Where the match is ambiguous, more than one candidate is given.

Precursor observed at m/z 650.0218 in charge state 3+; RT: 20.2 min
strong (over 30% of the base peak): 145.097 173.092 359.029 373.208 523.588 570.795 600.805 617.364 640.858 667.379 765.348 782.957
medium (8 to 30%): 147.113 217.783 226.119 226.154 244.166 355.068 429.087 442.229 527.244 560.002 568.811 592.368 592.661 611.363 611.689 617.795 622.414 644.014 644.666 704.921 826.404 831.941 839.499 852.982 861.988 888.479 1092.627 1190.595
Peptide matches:
1. TALSEKKPTVKPKS[+79.9663]PEK, 90%
Formula: C83H147N22O29P
Calculated monoisotopic mass: 1947.0442 Da
Cleavages seen: 7 of 16
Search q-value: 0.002
Protein match: HECT domain E3 ubiquitin protein ligase 4 (Hectd4, E9Q2E4)
Residues: 3791-3807
Species: Mus musculus
Assignments:
145.097	a2
147.113	y1
173.092	b2
226.154	internal KP
373.208	b4
442.229	y4-H3PO4
592.368	b11(2+)
592.661	y15(3+)
617.364	precursor-H3PO4(3+)
644.014	precursor-H2O(3+)
667.379	y6-H3PO4
704.921	b13(2+)
765.348	y6
782.957	y14-H3PO4(2+)
831.941	y14(2+)
839.499	y15-H3PO4(2+)
888.479	y15(2+)
1092.627	y10-H3PO4
1190.595	y10

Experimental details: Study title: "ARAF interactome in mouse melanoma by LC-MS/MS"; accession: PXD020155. The specimen is from Mus musculus. Experimental condition: strain: NRAS-mutated mouse melanoma cells; material: cultured melanoma cells; medium: HAM F-12 with 10% fetal bovine serum; extract: anti-ARAF immunoprecipitation, on-bead tryptic digest. For digestion, trypsin was used. MS instrument: Q Exactive HF-X | fragmentation: HCD.